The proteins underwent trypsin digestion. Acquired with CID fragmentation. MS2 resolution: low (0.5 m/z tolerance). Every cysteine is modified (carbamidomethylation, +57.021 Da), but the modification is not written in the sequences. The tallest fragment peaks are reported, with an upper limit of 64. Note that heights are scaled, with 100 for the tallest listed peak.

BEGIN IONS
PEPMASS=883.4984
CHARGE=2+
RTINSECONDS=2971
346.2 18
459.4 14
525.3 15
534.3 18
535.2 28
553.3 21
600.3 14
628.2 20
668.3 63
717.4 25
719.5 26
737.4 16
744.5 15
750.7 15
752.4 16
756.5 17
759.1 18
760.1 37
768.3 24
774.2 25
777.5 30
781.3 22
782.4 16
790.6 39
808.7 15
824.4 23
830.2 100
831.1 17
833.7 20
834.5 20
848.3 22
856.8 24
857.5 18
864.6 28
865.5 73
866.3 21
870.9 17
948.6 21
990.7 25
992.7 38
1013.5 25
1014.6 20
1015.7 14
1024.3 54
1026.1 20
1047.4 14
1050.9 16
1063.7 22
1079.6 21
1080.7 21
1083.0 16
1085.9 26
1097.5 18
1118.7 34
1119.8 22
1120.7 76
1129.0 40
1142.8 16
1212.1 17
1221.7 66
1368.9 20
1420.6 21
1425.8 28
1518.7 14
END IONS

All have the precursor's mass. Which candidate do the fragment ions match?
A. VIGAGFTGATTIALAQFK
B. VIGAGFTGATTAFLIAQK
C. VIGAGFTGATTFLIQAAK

Choice B (VIGAGFTGATTAFLIAQK). Matches among the b and y ions: 10 for A, 15 for B and 10 for C.

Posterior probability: 99%
Ions assigned: y3 = 346.2 | y4 = 459.4 | y6 = 719.5 | b9-H2O = 756.5 | y16(2+) = 777.5 | y7 = 790.6 | b10-H2O = 857.5 | a11 = 948.6 | y9 = 992.7 | y10 = 1063.7 | y11 = 1120.7 | y12 = 1221.7 | y13 = 1368.9 | y14 = 1425.8